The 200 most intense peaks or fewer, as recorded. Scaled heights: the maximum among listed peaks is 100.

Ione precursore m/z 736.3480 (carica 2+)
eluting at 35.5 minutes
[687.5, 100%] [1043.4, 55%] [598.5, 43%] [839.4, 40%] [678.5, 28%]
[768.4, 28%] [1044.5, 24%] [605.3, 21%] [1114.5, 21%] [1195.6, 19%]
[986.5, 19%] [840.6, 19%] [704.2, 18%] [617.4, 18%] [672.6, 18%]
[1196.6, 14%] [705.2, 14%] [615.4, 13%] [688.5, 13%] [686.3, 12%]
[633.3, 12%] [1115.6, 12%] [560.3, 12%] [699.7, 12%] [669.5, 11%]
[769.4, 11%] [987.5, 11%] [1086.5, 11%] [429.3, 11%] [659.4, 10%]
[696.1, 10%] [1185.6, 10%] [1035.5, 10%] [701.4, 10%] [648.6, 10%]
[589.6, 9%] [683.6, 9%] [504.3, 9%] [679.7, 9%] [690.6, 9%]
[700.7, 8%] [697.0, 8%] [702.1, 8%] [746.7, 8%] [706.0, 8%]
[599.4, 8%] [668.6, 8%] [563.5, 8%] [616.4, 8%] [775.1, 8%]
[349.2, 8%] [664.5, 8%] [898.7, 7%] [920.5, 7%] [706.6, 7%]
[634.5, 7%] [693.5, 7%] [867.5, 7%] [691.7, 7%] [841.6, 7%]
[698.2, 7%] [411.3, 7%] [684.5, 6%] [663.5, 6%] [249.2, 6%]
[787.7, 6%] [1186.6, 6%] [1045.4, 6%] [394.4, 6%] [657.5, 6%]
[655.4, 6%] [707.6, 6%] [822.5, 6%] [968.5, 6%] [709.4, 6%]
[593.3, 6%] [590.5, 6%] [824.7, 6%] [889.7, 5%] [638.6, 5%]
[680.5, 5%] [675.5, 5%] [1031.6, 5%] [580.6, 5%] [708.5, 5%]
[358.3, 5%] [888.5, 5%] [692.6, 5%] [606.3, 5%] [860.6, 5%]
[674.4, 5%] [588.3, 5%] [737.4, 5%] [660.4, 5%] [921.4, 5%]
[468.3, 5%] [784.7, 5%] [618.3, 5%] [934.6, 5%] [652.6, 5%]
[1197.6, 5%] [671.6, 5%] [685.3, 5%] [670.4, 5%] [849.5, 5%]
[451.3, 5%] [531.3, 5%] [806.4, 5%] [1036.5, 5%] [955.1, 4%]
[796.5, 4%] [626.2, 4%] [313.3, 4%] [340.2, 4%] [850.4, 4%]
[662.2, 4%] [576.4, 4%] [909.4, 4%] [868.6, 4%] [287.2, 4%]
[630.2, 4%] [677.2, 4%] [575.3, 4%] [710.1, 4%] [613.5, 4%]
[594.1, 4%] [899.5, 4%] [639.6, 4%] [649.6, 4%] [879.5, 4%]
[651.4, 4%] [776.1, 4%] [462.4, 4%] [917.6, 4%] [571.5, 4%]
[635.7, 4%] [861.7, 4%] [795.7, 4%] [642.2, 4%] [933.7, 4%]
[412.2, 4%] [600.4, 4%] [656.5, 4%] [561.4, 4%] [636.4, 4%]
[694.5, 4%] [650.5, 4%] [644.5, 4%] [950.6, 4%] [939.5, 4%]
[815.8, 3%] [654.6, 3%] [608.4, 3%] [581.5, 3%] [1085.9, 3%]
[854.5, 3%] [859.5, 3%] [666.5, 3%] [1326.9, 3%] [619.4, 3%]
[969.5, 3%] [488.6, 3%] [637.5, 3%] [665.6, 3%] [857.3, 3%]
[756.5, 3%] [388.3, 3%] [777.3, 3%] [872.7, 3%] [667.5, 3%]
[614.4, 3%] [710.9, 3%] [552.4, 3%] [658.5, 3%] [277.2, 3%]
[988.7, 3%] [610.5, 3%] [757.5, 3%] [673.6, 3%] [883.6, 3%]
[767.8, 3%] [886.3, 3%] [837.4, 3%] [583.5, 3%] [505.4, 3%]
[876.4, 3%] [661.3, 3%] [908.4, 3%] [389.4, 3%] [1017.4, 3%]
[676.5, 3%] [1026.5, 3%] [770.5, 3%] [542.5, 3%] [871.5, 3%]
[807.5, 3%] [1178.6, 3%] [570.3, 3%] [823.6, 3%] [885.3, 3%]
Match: TGQAAGFAYTD[+57.0215]ANK
How sure: tentative, 40%
Assignments: y9 1043.4; y7 839.4; y6 768.4; y9 iso1 1044.5; y5 605.3; y10 1114.5; y8 986.5; y7 iso1 840.6; b8-H2O or y13^2 686.3; b7 633.3; y10 iso1 1115.6; y6 iso1 769.4; y8 iso1 987.5; b5 429.3; y11 1185.6; y4 504.3; b9 867.5; y11 iso1 1186.6; y5 iso1 606.3; b9-H2O 849.5; b9 iso1 868.6; b3 287.2; y4 iso1 505.4

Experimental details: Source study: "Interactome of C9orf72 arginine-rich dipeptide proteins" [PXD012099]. Source species: Drosophila melanogaster. Digestion of the proteins employed trypsin. Fragmentation was carried out by CID, with LTQ Orbitrap Velos as the instrument. Expect fragment mass errors of up to 0.5 m/z.